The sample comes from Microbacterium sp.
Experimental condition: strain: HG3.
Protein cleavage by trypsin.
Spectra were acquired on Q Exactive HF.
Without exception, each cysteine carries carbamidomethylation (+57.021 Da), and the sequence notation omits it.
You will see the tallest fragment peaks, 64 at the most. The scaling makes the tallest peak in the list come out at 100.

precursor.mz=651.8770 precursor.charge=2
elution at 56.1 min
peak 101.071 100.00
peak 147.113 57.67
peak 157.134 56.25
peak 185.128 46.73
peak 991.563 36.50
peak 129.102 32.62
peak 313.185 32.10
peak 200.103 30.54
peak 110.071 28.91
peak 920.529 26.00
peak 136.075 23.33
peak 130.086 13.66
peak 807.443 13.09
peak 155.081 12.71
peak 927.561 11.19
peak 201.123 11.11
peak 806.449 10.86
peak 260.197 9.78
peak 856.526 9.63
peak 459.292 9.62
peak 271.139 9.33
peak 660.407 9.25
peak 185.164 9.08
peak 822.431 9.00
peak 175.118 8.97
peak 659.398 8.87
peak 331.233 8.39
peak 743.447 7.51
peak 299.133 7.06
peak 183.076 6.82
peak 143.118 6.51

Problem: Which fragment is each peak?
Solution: 101.07 = imm Q, 147.11 = y1, 157.13 = a2, 185.13 = b2, 129.10 = y1-H2O, 313.19 = b3, 130.09 = y1-NH3, 806.45 = y7, 260.20 = y2, 459.29 = y4, 271.14 = AQA internal, 331.23 = y3

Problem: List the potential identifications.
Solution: LAQALM[+15.9949]SIQAIK
Posterior probability: 0.99
Competing matches: none found